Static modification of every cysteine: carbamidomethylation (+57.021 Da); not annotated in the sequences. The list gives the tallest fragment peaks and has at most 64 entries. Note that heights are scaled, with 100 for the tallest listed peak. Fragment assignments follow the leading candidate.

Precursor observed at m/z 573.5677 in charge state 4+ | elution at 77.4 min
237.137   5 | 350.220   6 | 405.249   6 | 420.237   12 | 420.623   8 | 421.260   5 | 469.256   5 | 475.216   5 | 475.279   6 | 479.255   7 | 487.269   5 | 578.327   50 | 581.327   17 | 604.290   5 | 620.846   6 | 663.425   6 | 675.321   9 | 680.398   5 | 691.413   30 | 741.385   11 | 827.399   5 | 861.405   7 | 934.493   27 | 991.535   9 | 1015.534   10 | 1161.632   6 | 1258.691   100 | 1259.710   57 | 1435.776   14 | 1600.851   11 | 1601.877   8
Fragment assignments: 991.54 = y8; 1161.63 = y10 +GI; 581.33 = y10 2+; 1258.69 = y11 +P; 420.24 = y11 3+; 1600.85 = y14 +QDV; 237.14 = b2 +HV; 350.22 = b3 +I; 479.26 = b4 +E; 578.33 = b5 +V; 691.41 = b6 +L; 934.49 = b8 +QD; 487.27 = y8-H2O 2+; 620.85 = y11-H2O 2+; 1015.53 = b18-H2O 2+
Candidates:
  HVIEVLQDVPGISFTHFKPK (prob. 0.90)
PTMs: none
Monoisotopic mass: 2290.2474 Da
Share of listed intensity explained: 65%
Bonds covered: 9 of 19

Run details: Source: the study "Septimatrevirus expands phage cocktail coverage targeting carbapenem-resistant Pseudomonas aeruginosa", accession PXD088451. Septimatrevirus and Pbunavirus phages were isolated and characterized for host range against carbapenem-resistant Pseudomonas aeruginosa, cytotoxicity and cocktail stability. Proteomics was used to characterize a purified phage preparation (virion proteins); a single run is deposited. Protease used: trypsin. The experiment used timsTOF HT as its mass spectrometer.